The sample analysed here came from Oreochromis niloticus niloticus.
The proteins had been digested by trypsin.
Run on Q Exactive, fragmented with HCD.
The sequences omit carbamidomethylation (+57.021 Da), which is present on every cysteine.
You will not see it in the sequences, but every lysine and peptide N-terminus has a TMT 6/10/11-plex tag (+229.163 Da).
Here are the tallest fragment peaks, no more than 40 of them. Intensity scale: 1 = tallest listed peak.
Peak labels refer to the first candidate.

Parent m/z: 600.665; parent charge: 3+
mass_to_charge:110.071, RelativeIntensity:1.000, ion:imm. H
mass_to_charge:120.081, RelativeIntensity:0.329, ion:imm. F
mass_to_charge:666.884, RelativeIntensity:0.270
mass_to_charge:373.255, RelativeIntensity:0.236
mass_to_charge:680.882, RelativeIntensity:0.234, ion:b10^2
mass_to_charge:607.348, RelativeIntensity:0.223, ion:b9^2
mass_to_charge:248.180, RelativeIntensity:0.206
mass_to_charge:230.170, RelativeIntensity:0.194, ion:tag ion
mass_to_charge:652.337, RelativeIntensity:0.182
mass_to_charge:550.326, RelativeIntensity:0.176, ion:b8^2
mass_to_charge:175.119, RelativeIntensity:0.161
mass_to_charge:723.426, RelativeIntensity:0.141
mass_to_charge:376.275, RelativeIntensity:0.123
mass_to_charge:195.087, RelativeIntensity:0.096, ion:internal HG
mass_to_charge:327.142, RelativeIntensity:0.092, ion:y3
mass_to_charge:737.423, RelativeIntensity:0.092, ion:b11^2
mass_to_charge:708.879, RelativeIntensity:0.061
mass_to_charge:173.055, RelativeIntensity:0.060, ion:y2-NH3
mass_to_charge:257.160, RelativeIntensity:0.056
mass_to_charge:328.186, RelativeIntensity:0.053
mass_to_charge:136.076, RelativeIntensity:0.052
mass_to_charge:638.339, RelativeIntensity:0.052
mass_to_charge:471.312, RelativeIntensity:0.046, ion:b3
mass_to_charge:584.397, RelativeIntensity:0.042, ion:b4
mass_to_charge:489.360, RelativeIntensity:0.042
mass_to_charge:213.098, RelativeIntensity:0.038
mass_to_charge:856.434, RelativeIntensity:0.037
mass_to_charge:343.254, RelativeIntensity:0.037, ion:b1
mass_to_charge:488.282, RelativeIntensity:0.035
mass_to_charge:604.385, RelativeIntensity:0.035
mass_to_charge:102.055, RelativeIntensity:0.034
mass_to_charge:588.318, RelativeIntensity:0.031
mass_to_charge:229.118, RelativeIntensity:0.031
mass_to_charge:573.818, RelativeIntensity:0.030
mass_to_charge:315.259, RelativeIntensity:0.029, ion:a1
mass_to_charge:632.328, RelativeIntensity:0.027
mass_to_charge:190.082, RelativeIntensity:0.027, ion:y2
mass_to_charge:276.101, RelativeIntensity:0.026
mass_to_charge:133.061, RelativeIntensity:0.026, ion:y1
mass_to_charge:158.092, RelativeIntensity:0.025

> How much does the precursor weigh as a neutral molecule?
First m/z − 1.00728, then × 3: 1798.973 Da.

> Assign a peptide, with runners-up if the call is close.
IGALFRPDNFIHGN [almost certain, 99%]

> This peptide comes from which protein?
Tubulin beta chain (tubb1, I3K020), residues 81 to 94.

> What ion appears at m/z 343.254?
The ion b1 gives the peak at m/z 343.254; it corresponds to the first residue (I), charge 1+.

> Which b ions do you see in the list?
b1, b3, b4, b8, b9, b10 and b11.